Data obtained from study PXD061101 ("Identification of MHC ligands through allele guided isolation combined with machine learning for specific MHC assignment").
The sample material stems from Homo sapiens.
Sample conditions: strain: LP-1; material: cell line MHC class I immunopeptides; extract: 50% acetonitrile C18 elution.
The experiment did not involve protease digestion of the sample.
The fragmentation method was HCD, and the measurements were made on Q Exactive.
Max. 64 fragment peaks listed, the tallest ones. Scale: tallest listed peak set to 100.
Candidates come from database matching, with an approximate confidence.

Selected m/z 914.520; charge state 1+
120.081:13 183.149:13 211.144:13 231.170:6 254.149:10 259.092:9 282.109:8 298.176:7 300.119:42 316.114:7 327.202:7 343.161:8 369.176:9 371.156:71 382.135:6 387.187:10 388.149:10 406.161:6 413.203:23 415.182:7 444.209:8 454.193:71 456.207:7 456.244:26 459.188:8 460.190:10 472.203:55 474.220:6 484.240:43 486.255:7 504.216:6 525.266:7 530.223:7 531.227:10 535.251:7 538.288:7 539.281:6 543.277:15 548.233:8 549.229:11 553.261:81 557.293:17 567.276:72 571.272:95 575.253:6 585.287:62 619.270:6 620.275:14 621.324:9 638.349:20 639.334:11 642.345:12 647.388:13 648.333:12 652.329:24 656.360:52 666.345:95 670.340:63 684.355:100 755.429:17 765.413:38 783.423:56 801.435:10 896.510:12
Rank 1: LPSDATVVL
ID confidence: 0.99
Lower-ranked matches: -
Modifications: none
Molecular formula: C41H71N9O14
Calculated monoisotopic mass: 913.5120 Da
Explained intensity: 62%
Protein match: Lysosome-associated membrane glycoprotein 1 (LAMP1, P11279)
Protein positions: 67-75
Observed mass: 913.513 Da
Stretches of unproven order: none
Assignments: y2 231.170 | y8 801.435 | b2 211.144 | b3 298.176 | b4 413.203 | b5 484.240 | b6 585.287 | b7 684.355 | b8 783.423 | b6-18 567.276 | b7-18 666.345 | b8-18 765.413 | a2 183.149 | a5 456.244 | a6 557.293 | a7 656.360 | a8 755.429 | precursor-18 896.510 | int PSD-18 282.109 | int PSD 300.119 | int PSDA 371.156 | int DATV 387.187 | int PSDAT 472.203 | int PSDATV 571.272